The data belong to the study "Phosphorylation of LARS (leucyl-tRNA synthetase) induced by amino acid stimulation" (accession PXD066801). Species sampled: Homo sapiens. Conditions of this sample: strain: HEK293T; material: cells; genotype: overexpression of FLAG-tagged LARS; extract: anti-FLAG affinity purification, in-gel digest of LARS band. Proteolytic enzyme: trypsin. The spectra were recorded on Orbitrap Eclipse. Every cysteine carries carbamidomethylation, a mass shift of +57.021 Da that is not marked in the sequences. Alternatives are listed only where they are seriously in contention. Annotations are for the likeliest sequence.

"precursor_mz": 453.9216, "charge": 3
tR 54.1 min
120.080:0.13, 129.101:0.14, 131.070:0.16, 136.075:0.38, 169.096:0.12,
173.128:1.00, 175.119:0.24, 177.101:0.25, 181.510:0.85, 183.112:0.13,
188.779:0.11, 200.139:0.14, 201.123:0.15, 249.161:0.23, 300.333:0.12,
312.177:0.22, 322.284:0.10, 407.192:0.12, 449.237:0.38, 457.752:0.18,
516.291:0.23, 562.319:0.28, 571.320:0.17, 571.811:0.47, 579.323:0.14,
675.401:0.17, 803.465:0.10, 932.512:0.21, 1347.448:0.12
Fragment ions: 175.12 -> y1 +R; 312.18 -> y2 +H; 449.24 -> y3 +H; 562.32 -> y4 +L; 675.40 -> y5 +L; 803.47 -> y6 +Q; 932.51 -> y7 +E; 516.29 -> y8^2 +V; 201.12 -> b2 +SL; 457.75 -> y7-H2O^2; 571.32 -> y9-H2O^2; 571.81 -> y9-NH3^2; 183.11 -> b2-H2O; 173.13 -> a2
Candidate peptides:
- SLQVEQLLHHR [99%]
Modifications: none
Intensity explained: 56%
Bond coverage: 9 of 10
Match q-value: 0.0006
From protein: Spermidine synthase (SRM, P19623)
Organism: Homo sapiens
Observed mass: 1358.743 Da
Peptide ends: one end was not made by the enzyme
Residues whose order the peaks leave open: S1-L2